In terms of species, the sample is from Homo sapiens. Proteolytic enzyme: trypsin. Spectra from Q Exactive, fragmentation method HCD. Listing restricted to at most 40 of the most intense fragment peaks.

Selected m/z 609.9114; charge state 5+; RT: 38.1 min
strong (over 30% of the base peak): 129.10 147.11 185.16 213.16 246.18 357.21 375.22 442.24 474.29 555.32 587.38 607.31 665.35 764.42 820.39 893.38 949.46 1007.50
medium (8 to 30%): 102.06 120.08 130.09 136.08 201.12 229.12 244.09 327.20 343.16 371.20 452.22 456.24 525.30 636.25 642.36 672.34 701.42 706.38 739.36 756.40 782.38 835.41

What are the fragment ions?
m/z 102.06: E immonium
m/z 129.10: y1-H2O
m/z 130.09: y1-NH3
m/z 136.08: Y immonium
m/z 147.11: y1
m/z 185.16: int. VI-CO
m/z 201.12: int. LS
m/z 213.16: int. VI
m/z 229.12: int. ID
m/z 244.09: int. EN
m/z 246.18: y2
m/z 327.20: int. NVI
m/z 357.21: y3-H2O
m/z 371.20: b3
m/z 375.22: y3
m/z 442.24: b4
m/z 452.22: b8++
m/z 456.24: int. ENLV
m/z 474.29: y4
m/z 555.32: b5
m/z 587.38: y5
m/z 642.36: b6
m/z 701.42: y6
m/z 739.36: b19+++
m/z 756.40: b7
m/z 782.38: b20+++
m/z 820.39: b21+++

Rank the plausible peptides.
DRVALSNM[+15.9949]NVIDRKPYPDDENLVEVK [0.99]

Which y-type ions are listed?
y1, y2, y3, y4, y5 and y6.

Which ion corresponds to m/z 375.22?
The ion at m/z 375.22 is y3, corresponding to the last 3 residues (EVK), charge 1+.

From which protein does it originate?
Puromycin-sensitive aminopeptidase-like protein (NPEPPSL1, A6NEC2), residues 209 to 234; it is shared, with other genes numbering 1.

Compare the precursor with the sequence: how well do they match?
The calculated value is m/z 609.9120, and the resulting error is -1.0 ppm.